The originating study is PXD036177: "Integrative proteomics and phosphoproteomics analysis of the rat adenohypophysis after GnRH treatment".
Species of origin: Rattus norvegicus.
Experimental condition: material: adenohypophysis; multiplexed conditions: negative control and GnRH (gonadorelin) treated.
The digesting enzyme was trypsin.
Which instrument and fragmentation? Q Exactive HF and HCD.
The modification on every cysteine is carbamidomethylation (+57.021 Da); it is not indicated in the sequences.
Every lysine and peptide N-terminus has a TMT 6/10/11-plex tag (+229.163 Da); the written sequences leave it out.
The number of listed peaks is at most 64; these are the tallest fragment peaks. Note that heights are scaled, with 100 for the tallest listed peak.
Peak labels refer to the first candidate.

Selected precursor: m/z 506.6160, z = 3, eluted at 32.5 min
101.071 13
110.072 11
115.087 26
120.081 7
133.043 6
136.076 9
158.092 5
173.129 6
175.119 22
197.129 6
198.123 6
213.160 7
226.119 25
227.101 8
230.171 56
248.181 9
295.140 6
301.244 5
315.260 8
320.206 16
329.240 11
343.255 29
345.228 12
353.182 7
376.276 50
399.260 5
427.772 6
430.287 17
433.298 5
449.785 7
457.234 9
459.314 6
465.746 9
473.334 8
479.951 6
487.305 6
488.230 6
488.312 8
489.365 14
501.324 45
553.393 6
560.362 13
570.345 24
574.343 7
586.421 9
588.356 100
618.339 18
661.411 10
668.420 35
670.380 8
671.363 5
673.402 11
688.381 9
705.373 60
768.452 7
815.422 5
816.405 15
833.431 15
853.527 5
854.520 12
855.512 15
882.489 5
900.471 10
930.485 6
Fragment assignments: y1 +R (175.119), y3 +GL (345.228), y5 +LC (618.339), y6 +S (705.373), y7 +Q (833.431), y8 +P (930.485), y8++ (465.746), b1 +V (329.240), b2 +T (430.287), b3 +A (501.324), b4 +S (588.356), y1-NH3 (158.092), y4-NH3 (488.230), y7-H2O (815.422), y7-NH3 (816.405), y8-NH3++ (457.234), b4-H2O (570.345), b7-H2O (882.489), a1 (301.244), a3 (473.334), a4 (560.362), internal-PQ-CO (198.123), internal-PQ (226.119), immonium Q (101.071), immonium C(cam) (133.043), cleaved tag (230.171)
Sequences that fit:
1) VTASPQSLCGLR - 0.99
Modifications: only the fixed ones | Calculated monoisotopic mass: 1516.8235 Da | Order not shown by the fragments: L8-C9, G10-L11